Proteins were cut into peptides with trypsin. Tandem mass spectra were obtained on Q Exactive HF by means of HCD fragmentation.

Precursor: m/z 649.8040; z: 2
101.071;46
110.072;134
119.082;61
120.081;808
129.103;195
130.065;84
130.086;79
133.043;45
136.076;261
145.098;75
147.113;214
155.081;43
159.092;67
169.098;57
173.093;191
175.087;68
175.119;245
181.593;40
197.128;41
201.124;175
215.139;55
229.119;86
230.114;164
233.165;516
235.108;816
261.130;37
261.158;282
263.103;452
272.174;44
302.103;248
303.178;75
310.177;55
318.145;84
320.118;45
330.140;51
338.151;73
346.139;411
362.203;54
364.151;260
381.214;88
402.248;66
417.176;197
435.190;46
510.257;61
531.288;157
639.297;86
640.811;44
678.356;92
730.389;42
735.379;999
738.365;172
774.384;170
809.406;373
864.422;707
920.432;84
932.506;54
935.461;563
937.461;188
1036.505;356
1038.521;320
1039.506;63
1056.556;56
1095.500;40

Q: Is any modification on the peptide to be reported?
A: No.

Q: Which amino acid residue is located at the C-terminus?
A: The residue is arginine (R).

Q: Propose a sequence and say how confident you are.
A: DFTAEGFEVQR [99%]

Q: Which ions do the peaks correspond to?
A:
101.071 → Imm-Q
120.081 → Imm-F
145.098 → int. TA-CO
155.081 → int. TA-H2O
173.093 → int. TA
175.119 → y1
201.124 → int. EV-CO
229.119 → int. EV
235.108 → a2
263.103 → b2
303.178 → y2
346.139 → b3-H2O
364.151 → b3
402.248 → y3
417.176 → b4-H2O
435.190 → b4
531.288 → y4
678.356 → y5
735.379 → y6
864.422 → y7
935.461 → y8
1036.505 → y9
Probably co-isolated: FLTQAVEEAYK, 2+, precursor 649.83. Ions: y1 147.113, b2 261.158, y2 310.177, y3 381.214, y4 510.257, y5 639.297, y6 738.365, y7 809.406, y8 937.461